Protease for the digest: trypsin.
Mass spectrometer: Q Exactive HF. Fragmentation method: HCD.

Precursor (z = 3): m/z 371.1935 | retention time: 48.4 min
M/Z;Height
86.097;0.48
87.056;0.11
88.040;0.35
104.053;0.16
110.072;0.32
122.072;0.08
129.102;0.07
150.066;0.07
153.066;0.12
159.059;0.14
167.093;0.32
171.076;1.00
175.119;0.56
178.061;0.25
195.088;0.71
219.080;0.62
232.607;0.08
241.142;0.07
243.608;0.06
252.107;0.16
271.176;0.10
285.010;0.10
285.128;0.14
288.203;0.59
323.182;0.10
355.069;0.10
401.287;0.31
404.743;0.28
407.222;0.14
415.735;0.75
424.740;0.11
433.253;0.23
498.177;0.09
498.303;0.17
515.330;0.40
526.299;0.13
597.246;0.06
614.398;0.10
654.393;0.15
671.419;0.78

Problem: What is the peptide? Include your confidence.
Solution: DMGHGVNLIR
Confidence in the match: confident, 99%
Next best: n/a

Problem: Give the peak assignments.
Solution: 86.097 = immonium L/I, 87.056 = immonium N, 88.040 = a(1), 104.053 = immonium M, 110.072 = immonium H, 167.093 = int GH-28, 175.119 = y(1), 195.088 = int GH, 219.080 = a(2), 252.107 = int GHG, 271.176 = y(2)-17, 288.203 = y(2), 401.287 = y(3), 404.743 = y(7)^2, 424.740 = y(8)-17^2, 433.253 = y(8)^2, 498.177 = b(5), 498.303 = y(4)-17, 515.330 = y(4), 597.246 = b(6), 614.398 = y(5), 654.393 = y(6)-17, 671.419 = y(6)

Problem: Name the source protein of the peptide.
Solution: Meso-diaminopimelate D-dehydrogenase (PBR_1759, D8DYD8), residues 224 to 233.